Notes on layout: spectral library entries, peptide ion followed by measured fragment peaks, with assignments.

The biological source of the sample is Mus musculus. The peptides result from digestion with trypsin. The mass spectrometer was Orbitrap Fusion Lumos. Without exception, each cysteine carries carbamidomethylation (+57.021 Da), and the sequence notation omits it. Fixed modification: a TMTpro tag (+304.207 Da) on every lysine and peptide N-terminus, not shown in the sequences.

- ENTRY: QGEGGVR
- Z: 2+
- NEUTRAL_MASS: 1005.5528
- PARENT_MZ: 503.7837
# mass/charge,INTENSITY [%],assignment
110.071,13,
112.087,11,immonium R-NH3
115.086,13,
116.070,20,
148.840,10,
148.849,23,
148.859,30,
148.878,34,
148.887,23,
148.889,21,
148.897,10,
149.044,15,
158.092,37,y1-NH3
167.055,12,
175.118,100,y1
187.071,13,
230.169,9,
244.092,11,int(GEG)
257.160,14,y2-NH3
299.061,20,
300.061,27,
305.214,12,whole tag
344.976,10,
345.976,15,
361.218,9,
371.203,9,y4-NH3
388.229,53,y4
411.162,9,
433.272,10,b1
489.265,16,
490.292,12,b2
521.794,13,
676.356,9,b4
733.380,14,b5
831.408,17,
834.419,10,
846.423,61,
849.434,16,
850.437,22,
851.438,46,
Confidence: 99%

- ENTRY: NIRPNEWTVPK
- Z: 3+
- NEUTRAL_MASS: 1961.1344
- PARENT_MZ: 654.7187
# mass/charge,INTENSITY [%],assignment
110.071,21,
120.080,14,
136.075,13,
159.091,15,immonium W
175.118,14,
230.169,43,
305.214,37,whole tag
321.208,76,
323.224,19,
341.145,14,int(PNE)
388.238,25,
388.287,18,
393.253,26,b4²⁺
419.256,14,b1
451.319,57,y1
459.313,78,
548.371,99,y2
671.415,33,b3-NH3
1028.579,22,b6
1229.651,13,
1270.679,18,
1271.679,22,
1287.709,42,a8
1297.695,17,b8-H2O
1315.705,60,b8
1386.776,100,a9
1414.770,23,b9
1575.848,18,
1630.865,24,
1634.878,16,
1641.873,23,
1643.863,18,
1645.881,12,
1646.883,33,
1649.891,27,
1650.896,54,
1653.898,22,
1802.004,16,
1806.013,64,
1962.137,34,precursor
Confidence: 99%

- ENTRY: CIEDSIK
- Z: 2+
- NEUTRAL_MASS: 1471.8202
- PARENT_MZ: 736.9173
# mass/charge,INTENSITY [%],assignment
110.071,11,
136.075,5,
173.149,4,
175.118,5,
197.128,5,
230.170,47,
232.176,12,
246.127,4,
248.193,6,
268.165,5,
305.214,28,whole tag
323.224,7,
374.235,8,
388.287,8,
397.207,9,
406.262,4,
416.225,8,
437.249,18,a1
451.319,64,y1
465.244,61,b1
550.333,15,a2
564.403,13,y2
578.328,17,b2
651.435,35,y3
679.375,6,a3
707.370,20,b3
766.462,13,y4
822.397,62,b4
881.433,7,a5
891.417,10,b5-H2O
895.503,8,y5
909.429,39,b5
994.515,8,a6
1004.502,8,b6-H2O
1008.587,7,y6
1022.512,13,b6
1168.616,7,
1243.664,6,
1298.682,16,
1316.702,100,
Confidence: 99%

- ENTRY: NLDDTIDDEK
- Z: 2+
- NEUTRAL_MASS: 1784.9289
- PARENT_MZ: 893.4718
# mass/charge,INTENSITY [%],assignment
173.149,9,
175.119,17,
230.170,91,
232.176,21,
305.214,70,whole tag
322.240,8,
388.287,23,
391.261,25,a1
404.278,13,
419.256,100,b1
433.271,12,
440.224,13,
451.319,61,y1
504.345,22,a2
532.340,23,b2
562.351,17,y2-H2O
580.361,64,y2
647.366,57,b3
663.361,11,
669.348,11,
695.387,51,y3
762.393,94,b4
810.413,39,y4
819.411,9,
835.444,8,a5
845.428,10,b5-H2O
863.440,34,b5
923.496,10,y5
958.511,9,b6-H2O
976.522,17,b6
1024.544,23,y6
1091.548,34,b7
1122.645,9,
1139.570,10,y7
1206.575,34,b8
1335.614,12,b9
1556.772,9,
1613.795,9,
1626.800,9,
1629.816,66,
Confidence: 99%